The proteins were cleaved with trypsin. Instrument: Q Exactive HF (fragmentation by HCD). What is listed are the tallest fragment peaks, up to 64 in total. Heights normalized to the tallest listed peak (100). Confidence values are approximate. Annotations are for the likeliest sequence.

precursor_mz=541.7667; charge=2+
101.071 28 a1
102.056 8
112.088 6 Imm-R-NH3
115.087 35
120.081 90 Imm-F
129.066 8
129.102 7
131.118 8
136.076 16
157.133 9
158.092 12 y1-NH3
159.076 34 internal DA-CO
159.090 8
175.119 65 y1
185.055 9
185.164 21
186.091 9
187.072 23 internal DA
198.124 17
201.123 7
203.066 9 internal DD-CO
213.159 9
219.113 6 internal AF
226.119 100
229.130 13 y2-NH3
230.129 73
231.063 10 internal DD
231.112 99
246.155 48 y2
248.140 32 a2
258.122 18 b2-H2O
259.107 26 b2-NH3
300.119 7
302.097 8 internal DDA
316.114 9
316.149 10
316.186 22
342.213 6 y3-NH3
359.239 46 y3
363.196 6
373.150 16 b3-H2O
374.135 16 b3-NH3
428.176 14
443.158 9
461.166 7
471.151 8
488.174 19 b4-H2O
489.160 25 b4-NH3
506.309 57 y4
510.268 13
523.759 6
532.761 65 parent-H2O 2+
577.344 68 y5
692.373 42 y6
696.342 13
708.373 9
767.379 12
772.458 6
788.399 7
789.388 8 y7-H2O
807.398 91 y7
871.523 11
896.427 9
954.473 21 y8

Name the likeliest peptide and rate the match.
QFDDAFLAR (confident)